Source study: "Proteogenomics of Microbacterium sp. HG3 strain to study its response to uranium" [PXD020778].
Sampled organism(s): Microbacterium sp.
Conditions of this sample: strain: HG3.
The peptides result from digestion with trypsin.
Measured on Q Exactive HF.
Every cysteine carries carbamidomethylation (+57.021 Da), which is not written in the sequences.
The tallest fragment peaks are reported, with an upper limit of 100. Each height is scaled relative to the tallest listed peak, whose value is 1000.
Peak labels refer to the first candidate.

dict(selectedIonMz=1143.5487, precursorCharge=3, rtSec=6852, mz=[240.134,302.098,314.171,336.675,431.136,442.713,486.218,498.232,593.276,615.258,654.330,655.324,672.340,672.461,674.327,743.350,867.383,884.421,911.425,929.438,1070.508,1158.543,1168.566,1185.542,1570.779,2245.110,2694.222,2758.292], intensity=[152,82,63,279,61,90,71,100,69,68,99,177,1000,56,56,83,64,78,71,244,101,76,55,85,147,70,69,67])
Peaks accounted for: y5 = 672.340, y5++ = 336.675, y7 = 884.421, y7++ = 442.713, y9 = 1070.508, y10 = 1185.542, y10++ = 593.276, b3 = 314.171, b5 = 486.218, b6 = 615.258, b7 = 743.350, b8 = 929.438, b10 = 1158.543, b14 = 1570.779, y5-H2O = 654.330, y5-NH3 = 655.324, y7-NH3 = 867.383, b8-H2O = 911.425, int EGD = 302.098, int DPER = 498.232
Ranked matches:
1. ALEGDEKWTQAILDLM[+15.9949]QAVDDSVPDPERDR - fairly confident, 90%
Modifications: oxidation on M16
Molecular formula: C145H230N40O54S
Theoretical neutral mass: 3427.6202 Da
Share of listed intensity explained: 84%
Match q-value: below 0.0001
Measured neutral mass: 3427.624 Da
Residues the ladder does not order: A1-E3, G4-D5, T9-Q10, A11-D14, L15-D20, S22-V23, P24-D25, P26-R30